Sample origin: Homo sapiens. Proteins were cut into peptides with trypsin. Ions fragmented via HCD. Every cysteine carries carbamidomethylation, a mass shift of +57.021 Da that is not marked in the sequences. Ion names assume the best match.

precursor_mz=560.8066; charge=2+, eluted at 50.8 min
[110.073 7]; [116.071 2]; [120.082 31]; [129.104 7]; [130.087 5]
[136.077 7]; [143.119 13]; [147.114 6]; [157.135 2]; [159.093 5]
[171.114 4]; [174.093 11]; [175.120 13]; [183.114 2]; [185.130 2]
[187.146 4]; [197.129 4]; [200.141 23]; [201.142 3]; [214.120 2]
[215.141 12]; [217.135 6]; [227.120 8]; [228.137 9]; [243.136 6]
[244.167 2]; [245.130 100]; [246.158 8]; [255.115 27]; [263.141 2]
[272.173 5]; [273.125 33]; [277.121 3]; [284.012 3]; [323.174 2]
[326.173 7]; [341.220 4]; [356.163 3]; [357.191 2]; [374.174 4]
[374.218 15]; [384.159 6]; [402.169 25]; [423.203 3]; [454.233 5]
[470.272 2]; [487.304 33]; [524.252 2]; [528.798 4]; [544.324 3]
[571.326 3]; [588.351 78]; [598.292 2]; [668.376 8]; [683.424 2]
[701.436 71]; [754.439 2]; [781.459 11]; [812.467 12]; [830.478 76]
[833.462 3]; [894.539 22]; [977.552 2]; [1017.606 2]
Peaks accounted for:
a1 116.071
F immonium 120.082
y1 175.120
int LT-CO 187.146
int LT-H2O 197.129
int LT 215.141
int EL 243.136
y2 246.158
a2 263.141
b2-H2O 273.125
int FE 277.121
y3-NH3 357.191
y3 374.218
b3-H2O 402.169
y4-NH3 470.272
y4 487.304
y5-NH3 571.326
y5 588.351
y6-H2O 683.424
y6 701.436
y7-H2O 812.467
y7 830.478
y8 977.552
Interpretation: (+42.01)-TFELTLQAR
Assignment confidence: very high
Modified residues: acetylation on the N-terminus | Molecular formula: C50H81N13O16 | Calculated mass: 1119.5924 Da | Precursor mass error: +5.5 ppm | Bond coverage: 8 of 8 | Measured neutral mass: 1119.599 Da | Stretches of unproven order: none